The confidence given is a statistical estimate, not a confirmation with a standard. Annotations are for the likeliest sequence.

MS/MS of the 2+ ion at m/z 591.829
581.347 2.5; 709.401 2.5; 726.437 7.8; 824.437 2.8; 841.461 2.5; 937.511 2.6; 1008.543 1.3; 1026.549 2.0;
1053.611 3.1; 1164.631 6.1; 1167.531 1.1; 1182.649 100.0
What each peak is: 726.437 (y6), 841.461 (y7 +D), 1053.611 (y9 +VI), 1008.543 (b9), 581.347 (y5-NH3), 709.401 (y6-NH3), 824.437 (y7-NH3), 937.511 (y8-NH3), 1182.649 (precursor)
Best match: EVIDQGPIRR
Certainty: 90%
PTMs: none | Explained intensity: 93% | Bond coverage: 4 of 9 | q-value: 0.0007 | Source protein: Coiled-coil domain-containing protein 80 (CCDC80, Q76M96) | Location: 259-268 | Order not shown by the fragments: V2-I3, Q5-R9

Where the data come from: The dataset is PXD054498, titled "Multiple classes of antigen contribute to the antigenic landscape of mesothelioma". The sample was sourced from Homo sapiens. No protease digestion was performed before the peptides were measured. Instrument = Bruker Daltonics timsTOF series.